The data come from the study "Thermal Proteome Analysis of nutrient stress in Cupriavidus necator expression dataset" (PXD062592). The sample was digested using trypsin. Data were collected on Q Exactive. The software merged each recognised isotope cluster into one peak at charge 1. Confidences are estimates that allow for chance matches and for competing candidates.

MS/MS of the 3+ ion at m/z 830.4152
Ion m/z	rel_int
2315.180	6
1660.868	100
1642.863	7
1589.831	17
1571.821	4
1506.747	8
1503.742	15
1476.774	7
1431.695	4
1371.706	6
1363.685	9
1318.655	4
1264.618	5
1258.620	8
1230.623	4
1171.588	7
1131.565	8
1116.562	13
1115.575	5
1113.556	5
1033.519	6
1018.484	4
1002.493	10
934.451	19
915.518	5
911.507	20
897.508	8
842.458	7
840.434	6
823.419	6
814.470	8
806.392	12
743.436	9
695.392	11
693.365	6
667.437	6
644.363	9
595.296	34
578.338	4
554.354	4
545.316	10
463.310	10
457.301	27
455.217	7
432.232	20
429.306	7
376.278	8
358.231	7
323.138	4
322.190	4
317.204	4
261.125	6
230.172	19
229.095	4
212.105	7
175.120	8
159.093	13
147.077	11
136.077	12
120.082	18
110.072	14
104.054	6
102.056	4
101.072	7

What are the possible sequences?
(tmt)-VEWVATIDDVEYFDDSK(tmt) (90%)

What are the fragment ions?
tag ion at 230.17, imm F at 120.08, imm W at 159.09, imm Y at 136.08, y2 at 463.31, b3 at 644.36, b4 at 743.44, y1 at 376.28, b5 at 814.47, b6-H2O at 897.51, y4 at 693.37, y5 at 840.43, b6 at 915.52, imm E at 102.06, y3 at 578.34

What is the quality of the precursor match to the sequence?
Calculated m/z 830.4211 implies an error of -7.1 ppm.

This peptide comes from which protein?
UDP-N-acetylmuramoylalanine--D-glutamate ligase (murD, Q0K6M2), residues 361 to 377.